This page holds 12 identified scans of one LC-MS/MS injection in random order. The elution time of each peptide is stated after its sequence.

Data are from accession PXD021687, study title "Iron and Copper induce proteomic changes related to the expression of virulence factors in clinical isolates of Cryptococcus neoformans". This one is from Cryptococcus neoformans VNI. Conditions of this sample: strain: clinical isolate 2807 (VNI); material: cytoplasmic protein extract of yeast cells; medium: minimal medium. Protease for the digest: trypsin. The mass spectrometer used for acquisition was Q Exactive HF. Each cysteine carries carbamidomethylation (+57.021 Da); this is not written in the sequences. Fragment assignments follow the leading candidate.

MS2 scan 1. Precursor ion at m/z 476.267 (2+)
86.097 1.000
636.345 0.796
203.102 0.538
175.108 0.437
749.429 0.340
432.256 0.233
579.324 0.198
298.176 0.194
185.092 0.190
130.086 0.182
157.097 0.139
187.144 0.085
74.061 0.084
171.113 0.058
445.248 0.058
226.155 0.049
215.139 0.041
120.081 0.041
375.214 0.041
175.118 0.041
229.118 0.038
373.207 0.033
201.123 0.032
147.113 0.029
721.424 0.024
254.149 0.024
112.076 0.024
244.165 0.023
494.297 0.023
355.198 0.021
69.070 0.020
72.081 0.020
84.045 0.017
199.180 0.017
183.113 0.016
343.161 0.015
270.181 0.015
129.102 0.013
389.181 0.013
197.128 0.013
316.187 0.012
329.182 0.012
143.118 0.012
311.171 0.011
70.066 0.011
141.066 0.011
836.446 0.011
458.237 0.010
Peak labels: 74.06: a1 | 86.10: imm(L/I) | 120.08: imm(F) | 143.12: internal-IG-CO | 171.11: internal-IG | 175.11: a2 | 175.12: y1 | 183.11: internal-SL-H2O | 185.09: b2-H2O | 187.14: internal-TI-CO | 197.13: internal-TI-H2O | 201.12: internal-SL | 203.10: b2 | 215.14: internal-TI | 298.18: b3-H2O | 316.19: b3 | 355.20: b4-H2O | 373.21: b4 | 375.21: y7++ | 432.26: y4 | 579.32: y5 | 636.35: y6 | 749.43: y7
Best hit: TTIGFGSLR [secure]
RT: 66.3 min

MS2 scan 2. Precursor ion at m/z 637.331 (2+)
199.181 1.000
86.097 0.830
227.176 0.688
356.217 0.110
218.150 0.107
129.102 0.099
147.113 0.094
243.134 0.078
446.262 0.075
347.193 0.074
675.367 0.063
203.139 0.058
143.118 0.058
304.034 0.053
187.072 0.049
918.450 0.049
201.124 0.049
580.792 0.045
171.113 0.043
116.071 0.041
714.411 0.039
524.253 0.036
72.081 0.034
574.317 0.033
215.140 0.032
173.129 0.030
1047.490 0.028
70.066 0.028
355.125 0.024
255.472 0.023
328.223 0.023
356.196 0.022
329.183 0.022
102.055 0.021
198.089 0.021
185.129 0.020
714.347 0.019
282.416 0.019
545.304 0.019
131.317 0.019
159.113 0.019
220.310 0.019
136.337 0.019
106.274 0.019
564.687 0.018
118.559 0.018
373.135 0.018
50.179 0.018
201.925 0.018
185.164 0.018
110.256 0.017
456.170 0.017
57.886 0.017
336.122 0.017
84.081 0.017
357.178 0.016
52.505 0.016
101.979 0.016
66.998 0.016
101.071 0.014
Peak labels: 72.08: imm(V) | 84.08: imm(K-NH3) | 86.10: imm(L/I) | 101.07: imm(Q) | 102.06: imm(E) | 129.10: y1-H2O | 147.11: y1 | 187.07: internal-EG | 199.18: a2 | 201.12: y2-NH3 | 215.14: internal-LE-CO | 218.15: y2 | 227.18: b2 | 243.13: internal-LE | 328.22: a3 | 329.18: y3-H2O | 347.19: y3 | 356.22: b3 | 357.18: internal-QVE | 373.14: internal-EGGE | 446.26: y4 | 524.25: y10++ | 574.32: y5 | 580.79: y11++ | 675.37: y6 | 918.45: y9 | 1047.49: y10
Best hit: LLEGGETQVEAK [probable]
RT: 40.8 min

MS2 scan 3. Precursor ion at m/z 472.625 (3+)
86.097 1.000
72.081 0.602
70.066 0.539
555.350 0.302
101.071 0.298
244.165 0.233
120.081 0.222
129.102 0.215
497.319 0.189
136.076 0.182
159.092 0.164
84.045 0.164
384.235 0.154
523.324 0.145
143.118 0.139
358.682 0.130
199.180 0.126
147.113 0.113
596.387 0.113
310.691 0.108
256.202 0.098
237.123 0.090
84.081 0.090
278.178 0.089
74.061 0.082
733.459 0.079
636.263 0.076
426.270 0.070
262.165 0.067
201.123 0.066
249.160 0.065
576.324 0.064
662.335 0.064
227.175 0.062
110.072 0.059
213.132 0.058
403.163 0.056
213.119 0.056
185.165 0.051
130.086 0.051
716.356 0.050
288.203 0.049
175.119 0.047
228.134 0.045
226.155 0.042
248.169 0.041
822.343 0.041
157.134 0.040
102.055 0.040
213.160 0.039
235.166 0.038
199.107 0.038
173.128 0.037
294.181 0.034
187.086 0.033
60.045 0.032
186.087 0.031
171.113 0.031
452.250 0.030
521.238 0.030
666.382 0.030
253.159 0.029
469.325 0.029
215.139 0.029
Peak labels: 60.05: imm(S) | 70.07: imm(P) | 74.06: y1++ | 84.05: imm(Q-NH3) | 84.08: imm(K-NH3) | 86.10: imm(L/I) | 101.07: imm(Q) | 129.10: y1-H2O | 130.09: y1-NH3 | 147.11: y1 | 171.11: internal-PT-CO | 173.13: internal-IS-CO | 199.11: internal-PT | 201.12: internal-IS | 215.14: internal-TI | 226.16: b2 | 244.17: y2 | 253.16: b5-H2O++ | 262.17: b5++ | 278.18: y5++ | 310.69: b6++ | 426.27: b4 | 523.32: b5 | 555.35: y5 | 666.38: y6-NH3 | 733.46: b7
Best hit: KPISPPLQPTIPK [secure]
RT: 57.4 min

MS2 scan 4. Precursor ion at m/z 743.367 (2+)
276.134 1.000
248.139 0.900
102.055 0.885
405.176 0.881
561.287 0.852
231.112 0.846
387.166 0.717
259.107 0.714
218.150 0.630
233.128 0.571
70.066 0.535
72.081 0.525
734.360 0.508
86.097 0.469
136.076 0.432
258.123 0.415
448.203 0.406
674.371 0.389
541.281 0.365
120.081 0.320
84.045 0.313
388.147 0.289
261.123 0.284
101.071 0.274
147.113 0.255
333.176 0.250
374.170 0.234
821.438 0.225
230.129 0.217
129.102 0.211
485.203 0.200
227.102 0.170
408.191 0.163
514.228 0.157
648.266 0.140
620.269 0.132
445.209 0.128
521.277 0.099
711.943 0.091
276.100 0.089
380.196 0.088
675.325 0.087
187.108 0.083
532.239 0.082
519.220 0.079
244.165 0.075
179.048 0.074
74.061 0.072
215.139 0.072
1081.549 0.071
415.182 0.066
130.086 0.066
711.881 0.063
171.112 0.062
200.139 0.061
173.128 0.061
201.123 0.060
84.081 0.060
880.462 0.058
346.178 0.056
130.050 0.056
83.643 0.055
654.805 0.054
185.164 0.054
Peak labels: 70.07: imm(P) | 84.05: imm(E-H2O) | 84.08: imm(K-NH3) | 86.10: imm(L/I) | 101.07: a1 | 102.06: imm(E) | 120.08: imm(F) | 129.10: y1-H2O | 130.09: y1-NH3 | 136.08: imm(Y) | 147.11: y1 | 200.14: y2-H2O | 201.12: y2-NH3 | 218.15: y2 | 227.10: internal-EP | 233.13: internal-PY-CO | 248.14: a2 | 258.12: b2-H2O | 259.11: b2-NH3 | 261.12: internal-PY | 276.13: b2 | 333.18: y3 | 374.17: internal-FEP | 387.17: b3-H2O | 388.15: b3-NH3 | 405.18: b3 | 408.19: internal-PYF | 415.18: internal-LDDA | 448.20: y4 | 485.20: b4-NH3 | 521.28: internal-PYFI | 541.28: y9++ | 561.29: y5 | 648.27: b5-NH3 | 674.37: y6 | 734.36: precursor-H2O++ | 821.44: y7 | 1081.55: y9
Best hit: QFEPYFILDDAK [secure]
RT: 108.9 min

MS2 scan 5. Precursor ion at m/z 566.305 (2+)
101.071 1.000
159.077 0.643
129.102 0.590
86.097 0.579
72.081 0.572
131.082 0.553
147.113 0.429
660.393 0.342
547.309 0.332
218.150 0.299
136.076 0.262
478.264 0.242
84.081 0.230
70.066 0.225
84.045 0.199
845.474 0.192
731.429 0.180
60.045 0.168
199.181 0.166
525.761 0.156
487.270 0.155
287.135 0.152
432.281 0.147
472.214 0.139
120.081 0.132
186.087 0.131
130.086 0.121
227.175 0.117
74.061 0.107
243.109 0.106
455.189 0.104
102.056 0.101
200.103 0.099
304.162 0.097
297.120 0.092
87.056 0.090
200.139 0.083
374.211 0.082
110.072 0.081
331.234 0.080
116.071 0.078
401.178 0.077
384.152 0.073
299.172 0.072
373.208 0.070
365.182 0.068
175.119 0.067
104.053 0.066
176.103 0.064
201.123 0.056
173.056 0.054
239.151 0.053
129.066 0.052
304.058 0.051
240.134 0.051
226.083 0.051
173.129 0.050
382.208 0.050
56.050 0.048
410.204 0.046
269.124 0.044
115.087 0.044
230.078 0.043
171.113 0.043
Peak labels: 60.05: a1 | 74.06: imm(T) | 84.05: imm(Q-NH3) | 84.08: imm(K-NH3) | 86.10: imm(L/I) | 87.06: imm(N) | 101.07: imm(Q) | 129.10: y1-H2O | 130.09: y1-NH3 | 131.08: a2 | 147.11: y1 | 159.08: b2 | 186.09: internal-NA | 200.10: internal-AQ | 200.14: y2-H2O | 201.12: y2-NH3 | 218.15: y2 | 243.11: internal-QN | 269.12: b3-H2O | 287.14: b3 | 299.17: internal-NAL | 331.23: y3 | 384.15: b4-NH3 | 401.18: b4 | 432.28: y4 | 455.19: b5-NH3 | 472.21: b5 | 478.26: y9-H2O++ | 487.27: y9++ | 547.31: y5 | 660.39: y6 | 731.43: y7 | 845.47: y8
Best hit: SAQNALDTIAK [secure]
RT: 48.3 min

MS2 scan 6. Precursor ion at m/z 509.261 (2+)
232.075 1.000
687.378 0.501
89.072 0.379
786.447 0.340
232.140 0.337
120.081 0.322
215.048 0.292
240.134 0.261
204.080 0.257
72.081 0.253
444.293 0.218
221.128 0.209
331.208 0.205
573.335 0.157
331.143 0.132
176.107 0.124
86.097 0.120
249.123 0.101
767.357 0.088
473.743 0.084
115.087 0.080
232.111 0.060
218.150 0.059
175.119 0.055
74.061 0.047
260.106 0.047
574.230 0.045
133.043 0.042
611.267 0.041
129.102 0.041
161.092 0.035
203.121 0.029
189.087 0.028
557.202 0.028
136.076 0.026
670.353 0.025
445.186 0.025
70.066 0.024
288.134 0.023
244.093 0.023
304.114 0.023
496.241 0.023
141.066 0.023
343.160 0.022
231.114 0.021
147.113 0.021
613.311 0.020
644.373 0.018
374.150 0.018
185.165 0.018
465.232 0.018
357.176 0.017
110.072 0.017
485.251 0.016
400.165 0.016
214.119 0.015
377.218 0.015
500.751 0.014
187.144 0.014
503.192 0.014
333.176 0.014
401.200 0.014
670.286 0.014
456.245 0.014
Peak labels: 72.08: imm(V) | 86.10: imm(L/I) | 133.04: imm(C(cam)) | 175.12: y1 | 204.08: a2 | 214.12: internal-VN | 232.08: b2 | 232.11: internal-CV-CO | 232.14: y2 | 244.09: internal-NE | 260.11: internal-CV | 331.14: b3 | 331.21: y3 | 343.16: internal-VNE | 357.18: internal-NEL | 374.15: internal-CVN | 444.29: y4 | 445.19: b4 | 456.25: internal-VNEL | 465.23: y8-NH3++ | 473.74: y8++ | 500.75: precursor-NH3++ | 503.19: internal-CVNE | 557.20: b5-NH3 | 573.34: y5 | 574.23: b5 | 670.29: b6-NH3 | 670.35: y6-NH3 | 687.38: y6 | 786.45: y7
Best hit: ACVNELVGR [secure]
RT: 44.3 min

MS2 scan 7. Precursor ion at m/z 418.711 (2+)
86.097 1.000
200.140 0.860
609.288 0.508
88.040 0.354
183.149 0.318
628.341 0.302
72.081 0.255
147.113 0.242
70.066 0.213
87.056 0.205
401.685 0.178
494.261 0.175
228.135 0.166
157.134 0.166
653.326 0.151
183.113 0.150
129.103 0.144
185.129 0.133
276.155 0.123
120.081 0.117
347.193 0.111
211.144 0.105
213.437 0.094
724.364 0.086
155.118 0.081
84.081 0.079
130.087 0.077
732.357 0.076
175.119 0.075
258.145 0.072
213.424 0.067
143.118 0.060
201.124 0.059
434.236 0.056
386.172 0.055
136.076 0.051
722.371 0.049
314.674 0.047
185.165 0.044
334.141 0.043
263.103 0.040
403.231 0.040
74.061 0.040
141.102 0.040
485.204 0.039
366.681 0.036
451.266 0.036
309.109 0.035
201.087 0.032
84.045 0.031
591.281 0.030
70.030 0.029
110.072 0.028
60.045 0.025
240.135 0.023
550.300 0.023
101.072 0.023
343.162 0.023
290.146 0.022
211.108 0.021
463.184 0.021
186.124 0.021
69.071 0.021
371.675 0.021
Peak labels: 84.05: imm(E-H2O) | 84.08: imm(K-NH3) | 86.10: imm(L/I) | 87.06: a1 | 88.04: imm(D) | 120.08: imm(F) | 129.10: y1-H2O | 130.09: y1-NH3 | 147.11: y1 | 200.14: a2 | 201.09: internal-AE | 211.11: b2-NH3 | 228.14: b2 | 258.15: y2-H2O | 263.10: internal-DF | 276.16: y2 | 334.14: internal-DFA | 343.16: b3 | 347.19: y3 | 463.18: internal-DFAE | 494.26: y4 | 591.28: y5-H2O | 609.29: y5 | 722.37: y6
Best hit: NLDFAEK [secure]
RT: 41.7 min

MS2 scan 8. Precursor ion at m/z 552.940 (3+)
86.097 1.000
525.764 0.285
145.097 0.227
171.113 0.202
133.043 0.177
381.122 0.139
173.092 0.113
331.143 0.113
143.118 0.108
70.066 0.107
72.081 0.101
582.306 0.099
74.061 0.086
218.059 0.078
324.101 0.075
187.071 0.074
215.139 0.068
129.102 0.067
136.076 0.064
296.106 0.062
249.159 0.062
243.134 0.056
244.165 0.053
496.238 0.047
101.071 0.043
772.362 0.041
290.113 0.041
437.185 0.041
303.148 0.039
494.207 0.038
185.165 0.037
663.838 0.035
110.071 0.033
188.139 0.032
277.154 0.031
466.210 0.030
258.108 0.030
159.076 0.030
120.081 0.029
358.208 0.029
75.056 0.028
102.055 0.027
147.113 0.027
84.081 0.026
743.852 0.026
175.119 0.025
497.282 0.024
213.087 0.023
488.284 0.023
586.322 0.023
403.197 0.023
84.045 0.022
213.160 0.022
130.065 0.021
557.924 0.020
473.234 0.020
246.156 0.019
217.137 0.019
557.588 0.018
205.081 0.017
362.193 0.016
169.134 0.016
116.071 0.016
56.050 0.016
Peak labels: 70.07: imm(P) | 74.06: y1++ | 84.05: imm(E-H2O) | 84.08: imm(K-NH3) | 86.10: imm(L/I) | 102.06: imm(E) | 110.07: imm(H) | 129.10: y1-H2O | 133.04: imm(C(cam)) | 136.08: imm(Y) | 143.12: a2 | 147.11: y1 | 171.11: b2 | 218.06: internal-GC | 244.17: y2 | 249.16: internal-YL-CO | 277.15: internal-YL | 296.11: internal-CY-CO | 303.15: a3 | 324.10: internal-CY | 331.14: b3 | 358.21: y3 | 362.19: y6++ | 381.12: internal-GCY | 437.19: internal-CYL | 466.21: a4 | 473.23: y4 | 494.21: b4 | 496.24: y12+++ | 525.76: y9++ | 582.31: y10++ | 586.32: y5 | 663.84: y11++ | 743.85: y12++ | 772.36: y13++
Best hit: LGCYLPTEHIDNPK [secure]
RT: 58.6 min

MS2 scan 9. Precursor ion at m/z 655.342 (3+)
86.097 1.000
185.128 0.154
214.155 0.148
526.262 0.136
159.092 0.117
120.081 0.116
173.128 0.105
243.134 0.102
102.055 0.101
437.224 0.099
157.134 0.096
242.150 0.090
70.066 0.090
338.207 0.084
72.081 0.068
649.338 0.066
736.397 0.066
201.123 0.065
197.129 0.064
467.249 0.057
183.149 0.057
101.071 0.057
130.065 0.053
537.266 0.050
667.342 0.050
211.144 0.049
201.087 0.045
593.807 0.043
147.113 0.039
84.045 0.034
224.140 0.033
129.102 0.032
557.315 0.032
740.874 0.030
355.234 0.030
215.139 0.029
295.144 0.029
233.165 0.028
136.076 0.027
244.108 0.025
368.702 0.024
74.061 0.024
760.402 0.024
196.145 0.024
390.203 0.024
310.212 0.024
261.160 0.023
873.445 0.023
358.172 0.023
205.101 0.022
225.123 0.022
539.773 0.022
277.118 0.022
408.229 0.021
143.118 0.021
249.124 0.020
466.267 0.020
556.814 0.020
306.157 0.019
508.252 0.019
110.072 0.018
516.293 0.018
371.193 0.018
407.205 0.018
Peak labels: 70.07: imm(P) | 74.06: y1++ | 84.05: imm(E-H2O) | 86.10: imm(L/I) | 101.07: a1 | 102.06: imm(E) | 120.08: imm(F) | 129.10: y1-H2O | 147.11: y1 | 157.13: internal-IA-CO | 185.13: internal-IA | 201.09: internal-AE | 214.16: a2 | 215.14: internal-LE-CO | 224.14: b2-H2O | 225.12: b2-NH3 | 233.17: internal-FI-CO | 242.15: b2 | 243.13: internal-LE | 249.12: internal-EF-CO | 261.16: internal-FI | 277.12: internal-EF | 295.14: internal-FF | 338.21: b3-NH3 | 355.23: b3 | 390.20: internal-LEF | 408.23: internal-FFI | 437.22: y7++ | 466.27: b4-H2O | 467.25: b4-NH3 | 537.27: y9++ | 593.81: y10++ | 649.34: precursor-H2O+++ | 667.34: y11++ | 740.87: y12++ | 760.40: b6-H2O | 873.45: y7
Best hit: QLLEFFIAEPDEQTRK [secure]
RT: 99.5 min

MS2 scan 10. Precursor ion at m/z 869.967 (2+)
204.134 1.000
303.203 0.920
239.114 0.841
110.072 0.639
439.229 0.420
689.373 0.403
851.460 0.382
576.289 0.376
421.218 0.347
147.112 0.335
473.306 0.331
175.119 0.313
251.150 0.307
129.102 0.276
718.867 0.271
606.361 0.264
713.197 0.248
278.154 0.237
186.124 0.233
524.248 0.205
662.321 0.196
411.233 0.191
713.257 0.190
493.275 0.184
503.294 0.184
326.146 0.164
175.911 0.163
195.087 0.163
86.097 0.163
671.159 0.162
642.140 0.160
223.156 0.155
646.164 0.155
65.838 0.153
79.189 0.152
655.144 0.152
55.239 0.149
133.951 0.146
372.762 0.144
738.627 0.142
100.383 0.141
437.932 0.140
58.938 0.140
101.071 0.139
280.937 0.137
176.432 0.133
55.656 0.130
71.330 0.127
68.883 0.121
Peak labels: 86.10: imm(L/I) | 101.07: imm(Q) | 110.07: imm(H) | 129.10: y1-H2O | 147.11: y1 | 186.12: y2-H2O | 204.13: y2 | 223.16: internal-LH-CO | 239.11: b2 | 251.15: internal-LH | 303.20: y3 | 326.15: b3 | 411.23: a4 | 421.22: b4-H2O | 439.23: b4 | 473.31: y5 | 576.29: b5 | 662.32: b12++ | 689.37: b6 | 718.87: b13++
Best hit: HTSLHITANQYGIVGK [secure]
RT: 52.9 min

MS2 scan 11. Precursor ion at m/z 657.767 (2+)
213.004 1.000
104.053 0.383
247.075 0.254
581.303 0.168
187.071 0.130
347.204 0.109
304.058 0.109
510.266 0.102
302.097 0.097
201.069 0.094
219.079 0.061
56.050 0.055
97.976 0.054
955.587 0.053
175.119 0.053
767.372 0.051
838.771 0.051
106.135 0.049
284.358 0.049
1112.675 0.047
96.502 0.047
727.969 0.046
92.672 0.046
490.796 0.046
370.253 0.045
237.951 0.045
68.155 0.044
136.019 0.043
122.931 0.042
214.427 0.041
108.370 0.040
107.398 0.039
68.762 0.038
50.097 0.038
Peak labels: 104.05: imm(M) | 175.12: y1 | 219.08: a2 | 247.08: b2 | 302.10: internal-DGE | 347.20: y3 | 510.27: y4 | 581.30: y5 | 767.37: y7
Best hit: MDGEDGEAYTAR [secure]
RT: 34.1 min

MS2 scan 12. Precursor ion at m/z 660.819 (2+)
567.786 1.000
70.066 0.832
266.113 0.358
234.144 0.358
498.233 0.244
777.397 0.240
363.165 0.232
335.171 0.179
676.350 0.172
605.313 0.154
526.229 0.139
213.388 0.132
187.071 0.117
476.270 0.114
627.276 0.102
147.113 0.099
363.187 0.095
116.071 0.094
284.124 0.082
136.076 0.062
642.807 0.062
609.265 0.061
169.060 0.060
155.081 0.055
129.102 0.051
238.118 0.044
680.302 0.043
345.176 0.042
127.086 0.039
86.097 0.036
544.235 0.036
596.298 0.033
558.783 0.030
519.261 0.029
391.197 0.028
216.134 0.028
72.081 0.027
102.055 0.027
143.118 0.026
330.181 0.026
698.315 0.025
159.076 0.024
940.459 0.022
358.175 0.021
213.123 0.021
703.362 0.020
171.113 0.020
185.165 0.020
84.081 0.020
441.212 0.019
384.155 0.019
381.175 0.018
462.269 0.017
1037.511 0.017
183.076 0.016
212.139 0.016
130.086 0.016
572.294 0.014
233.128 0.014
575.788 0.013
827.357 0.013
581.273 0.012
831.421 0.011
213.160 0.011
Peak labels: 70.07: imm(P) | 84.08: imm(K-NH3) | 86.10: imm(L/I) | 102.06: a1 | 127.09: internal-GP-CO | 129.10: y1-H2O | 130.09: y1-NH3 | 136.08: imm(Y) | 147.11: y1 | 155.08: internal-GP | 159.08: a2 | 169.06: b2-H2O | 187.07: b2 | 216.13: y2-H2O | 234.14: y2 | 266.11: b3-H2O | 284.12: b3 | 345.18: y3-H2O | 358.18: internal-PPY | 363.17: b4-H2O | 363.19: y3 | 381.18: b4 | 476.27: y4 | 519.26: y9++ | 526.23: b5-H2O | 544.24: b5 | 558.78: y10-H2O++ | 567.79: y10++ | 596.30: y11++ | 605.31: y5 | 627.28: b6-H2O | 676.35: y6 | 698.32: b7-H2O | 777.40: y7 | 827.36: b8-H2O | 940.46: y8 | 1037.51: y9
Best hit: EGPPYTAELESK [secure]
RT: 56.4 min